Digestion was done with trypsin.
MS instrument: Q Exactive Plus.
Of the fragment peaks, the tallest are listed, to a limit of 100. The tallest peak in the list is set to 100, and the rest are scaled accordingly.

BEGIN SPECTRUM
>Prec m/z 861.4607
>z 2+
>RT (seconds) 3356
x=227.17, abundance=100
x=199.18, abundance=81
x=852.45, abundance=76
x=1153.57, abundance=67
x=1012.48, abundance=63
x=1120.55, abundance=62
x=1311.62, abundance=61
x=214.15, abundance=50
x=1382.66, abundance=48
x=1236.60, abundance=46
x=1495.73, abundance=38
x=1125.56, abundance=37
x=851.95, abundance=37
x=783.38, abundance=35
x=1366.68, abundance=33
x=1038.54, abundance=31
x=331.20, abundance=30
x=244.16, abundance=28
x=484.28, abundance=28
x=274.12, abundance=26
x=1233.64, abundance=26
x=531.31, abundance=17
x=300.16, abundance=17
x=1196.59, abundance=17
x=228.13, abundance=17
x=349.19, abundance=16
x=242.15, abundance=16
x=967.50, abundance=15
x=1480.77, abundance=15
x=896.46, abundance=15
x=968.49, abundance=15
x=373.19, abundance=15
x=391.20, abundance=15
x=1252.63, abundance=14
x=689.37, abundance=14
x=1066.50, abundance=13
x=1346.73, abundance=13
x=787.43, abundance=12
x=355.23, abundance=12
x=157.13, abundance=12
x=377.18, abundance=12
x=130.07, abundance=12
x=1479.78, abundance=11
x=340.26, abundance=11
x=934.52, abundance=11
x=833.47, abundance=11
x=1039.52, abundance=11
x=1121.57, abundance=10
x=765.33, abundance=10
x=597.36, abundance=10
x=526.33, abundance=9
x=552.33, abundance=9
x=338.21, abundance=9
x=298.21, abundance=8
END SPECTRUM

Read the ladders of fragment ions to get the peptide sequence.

In neutral form, the 2+ precursor at m/z 861.4607 has a mass of 1720.907 Da.

y ions read from the C-terminal end; the starting point is water plus a proton (19.018):
y2 244.16: +225.14 = possibly K + P (order not shown)
y3 331.20: +87.04 = S
y5 531.31: +200.11 = possibly L/I + S, or T + V (order not shown)
y7 689.37: +158.06 = possibly A + S, or G + T (order not shown)
y8 852.45: +163.08 = Y
y9 1012.48: +160.03 = C(+57.02)
y10 1125.56: +113.08 = L/I
y11 1196.59: +71.03 = A
y12 1311.62: +115.03 = D
y13 1382.66: +71.04 = A
y14 1495.73: +113.07 = L/I
MH+ - last y ion: 226.18 = a mass that would fit L/I + L/I

We read the b series from the N-terminus, starting from a proton (1.007):
b2 227.17: +226.16 = a mass that would fit L/I + L/I
b3 340.26: +113.09 = L/I
b(n) 526.33: +186.07 = possibly W, or A + D, or E + G (order not shown)
b(n) 597.36: +71.03 = A

From these steps alone: [226.16 Da]LADALC(cam)Y[158.06 Da][200.11 Da]S[225.14 Da]. L is written for L/I.

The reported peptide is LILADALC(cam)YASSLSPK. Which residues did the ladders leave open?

LI weighs 226.168, for the gap of 226.16.
AS weighs 158.069, for the gap of 158.06.
SL weighs 200.116, for the gap of 200.11.
PK weighs 225.148, for the gap of 225.14.
Total: 1720.907 Da calculated, 1720.907 Da from the precursor.

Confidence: 99%
Annotation:
a2: 199.18
b2: 227.17
y2: 244.16
internal LC(cam): 274.12
internal ILA: 298.21
internal LAD: 300.16
y3: 331.20
b3: 340.26
b5: 526.33
y5: 531.31
b6: 597.36
y7: 689.37
y8: 852.45
y9: 1012.48
y10: 1125.56
y11: 1196.59
y12: 1311.62
y13: 1382.66
y14: 1495.73